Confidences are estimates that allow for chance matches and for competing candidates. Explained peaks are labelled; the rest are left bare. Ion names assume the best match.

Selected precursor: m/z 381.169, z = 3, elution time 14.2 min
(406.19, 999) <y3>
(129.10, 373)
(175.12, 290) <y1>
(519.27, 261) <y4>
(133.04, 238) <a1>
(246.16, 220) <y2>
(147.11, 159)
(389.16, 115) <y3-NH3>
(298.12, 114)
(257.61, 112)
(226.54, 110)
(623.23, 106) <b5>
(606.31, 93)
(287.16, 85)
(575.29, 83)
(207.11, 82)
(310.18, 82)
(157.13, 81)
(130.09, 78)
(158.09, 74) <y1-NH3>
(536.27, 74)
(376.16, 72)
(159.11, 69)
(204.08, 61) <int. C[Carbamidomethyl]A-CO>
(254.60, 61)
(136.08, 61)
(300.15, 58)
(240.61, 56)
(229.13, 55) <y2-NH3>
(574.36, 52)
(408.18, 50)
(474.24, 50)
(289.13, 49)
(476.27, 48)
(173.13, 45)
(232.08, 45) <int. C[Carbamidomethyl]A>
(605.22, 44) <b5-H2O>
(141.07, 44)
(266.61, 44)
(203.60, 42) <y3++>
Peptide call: C[Carbamidomethyl]KSC[Carbamidomethyl]SLC[Carbamidomethyl]AR, high
Modifications: carbamidomethylation on C1, carbamidomethylation on C4 and carbamidomethylation on C7; Chemical formula: C42H76N16O15S3; Monoisotopic mass: 1140.4838 Da; Cleavages seen: 4 of 8; Source protein: NADH:ubiquinone oxidoreductase, NADH-binding (51 kD) subunit (Ferpe_0861, H9UBT2); Residues: 585-593; Measured neutral mass: 1140.485 Da; Residues whose order the peaks leave open: C1-S5

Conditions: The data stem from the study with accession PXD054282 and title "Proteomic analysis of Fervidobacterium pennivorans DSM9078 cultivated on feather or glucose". Derived from Fervidobacterium pennivorans DSM 9078. The sample: strain: DSM 9078; genome: CP003260. Proteolytic enzyme: trypsin. Which instrument? Orbitrap Exploris 480.